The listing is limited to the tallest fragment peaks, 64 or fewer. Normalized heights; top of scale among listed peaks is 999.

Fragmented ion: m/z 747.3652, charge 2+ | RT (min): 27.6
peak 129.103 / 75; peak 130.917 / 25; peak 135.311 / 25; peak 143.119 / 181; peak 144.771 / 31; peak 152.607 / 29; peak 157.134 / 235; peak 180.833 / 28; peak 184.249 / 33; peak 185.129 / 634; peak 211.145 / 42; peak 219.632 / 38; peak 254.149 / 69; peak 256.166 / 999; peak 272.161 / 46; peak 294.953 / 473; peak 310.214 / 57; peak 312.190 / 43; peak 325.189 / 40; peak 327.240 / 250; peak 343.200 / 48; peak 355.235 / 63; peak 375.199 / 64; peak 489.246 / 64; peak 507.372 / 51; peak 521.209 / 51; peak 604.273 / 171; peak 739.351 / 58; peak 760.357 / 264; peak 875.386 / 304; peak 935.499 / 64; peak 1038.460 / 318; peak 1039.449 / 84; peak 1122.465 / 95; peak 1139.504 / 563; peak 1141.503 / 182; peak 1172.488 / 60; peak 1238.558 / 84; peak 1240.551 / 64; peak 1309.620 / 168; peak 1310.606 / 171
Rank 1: LAAVTYN[+0.9840]GVDNNKN
P(correct): 99%
Monoisotopic mass: 1492.7158 Da
Bonds covered: 9 of 13
Measured neutral mass: 1492.716 Da
Ions assigned:
peak 129.103 / 75 <unassigned>; peak 130.917 / 25 <unassigned>; peak 135.311 / 25 <unassigned>; peak 143.119 / 181 <unassigned>; peak 144.771 / 31 <unassigned>; peak 152.607 / 29 <unassigned>; peak 157.134 / 235 <a2>; peak 180.833 / 28 <unassigned>; peak 184.249 / 33 <unassigned>; peak 185.129 / 634 <b2>; peak 211.145 / 42 <unassigned>; peak 219.632 / 38 <unassigned>; peak 254.149 / 69 <internal AVT-H2O>; peak 256.166 / 999 <b3>; peak 272.161 / 46 <internal AVT>; peak 294.953 / 473 <unassigned>; peak 310.214 / 57 <unassigned>; peak 312.190 / 43 <unassigned>; peak 325.189 / 40 <unassigned>; peak 327.240 / 250 <a4>; peak 343.200 / 48 <internal AAVT>; peak 355.235 / 63 <b4>; peak 375.199 / 64 <y3>; peak 489.246 / 64 <y4>; peak 507.372 / 51 <unassigned>; peak 521.209 / 51 <unassigned>; peak 604.273 / 171 <y5>; peak 739.351 / 58 <unassigned>; peak 760.357 / 264 <y7>; peak 875.386 / 304 <y8>; peak 935.499 / 64 <unassigned>; peak 1038.460 / 318 <y9>; peak 1039.449 / 84 <unassigned>; peak 1122.465 / 95 <y10-NH3>; peak 1139.504 / 563 <y10>; peak 1141.503 / 182 <unassigned>; peak 1172.488 / 60 <unassigned>; peak 1238.558 / 84 <y11>; peak 1240.551 / 64 <unassigned>; peak 1309.620 / 168 <y12>; peak 1310.606 / 171 <unassigned>

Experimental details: Sample source (organism): Homo sapiens. How were the ions fragmented? By HCD.